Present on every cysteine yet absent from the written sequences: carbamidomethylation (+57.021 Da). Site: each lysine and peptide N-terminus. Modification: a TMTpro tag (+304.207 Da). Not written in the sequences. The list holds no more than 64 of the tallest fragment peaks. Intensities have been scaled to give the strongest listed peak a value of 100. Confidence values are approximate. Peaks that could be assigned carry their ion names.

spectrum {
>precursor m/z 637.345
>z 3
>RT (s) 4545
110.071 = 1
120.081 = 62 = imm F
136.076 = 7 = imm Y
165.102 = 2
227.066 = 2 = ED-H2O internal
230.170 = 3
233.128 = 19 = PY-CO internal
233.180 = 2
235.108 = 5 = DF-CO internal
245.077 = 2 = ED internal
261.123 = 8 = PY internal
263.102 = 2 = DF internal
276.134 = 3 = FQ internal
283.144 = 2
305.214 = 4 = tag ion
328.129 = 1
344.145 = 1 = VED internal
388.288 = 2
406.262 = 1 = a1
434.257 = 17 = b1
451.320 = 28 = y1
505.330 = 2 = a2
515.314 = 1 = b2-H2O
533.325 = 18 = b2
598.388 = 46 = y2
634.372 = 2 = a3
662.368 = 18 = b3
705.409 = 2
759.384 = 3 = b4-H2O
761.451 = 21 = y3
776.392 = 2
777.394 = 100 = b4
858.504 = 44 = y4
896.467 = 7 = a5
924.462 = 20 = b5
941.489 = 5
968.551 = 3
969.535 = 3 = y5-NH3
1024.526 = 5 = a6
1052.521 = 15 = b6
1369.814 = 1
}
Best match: EVEDFQPYFK [99%]
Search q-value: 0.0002; Precursor neutral mass: 1909.013 Da

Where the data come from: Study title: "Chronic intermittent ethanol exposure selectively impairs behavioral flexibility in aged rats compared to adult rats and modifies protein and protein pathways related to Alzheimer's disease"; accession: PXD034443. The sample originates from Rattus norvegicus. Recorded for this sample: material: hippocampus; time: aged (70 weeks old at start); tmt mix: ethanol gavage and water gavage rats; fraction: 22. Proteins were digested with trypsin. MS/MS acquired on Q Exactive HF.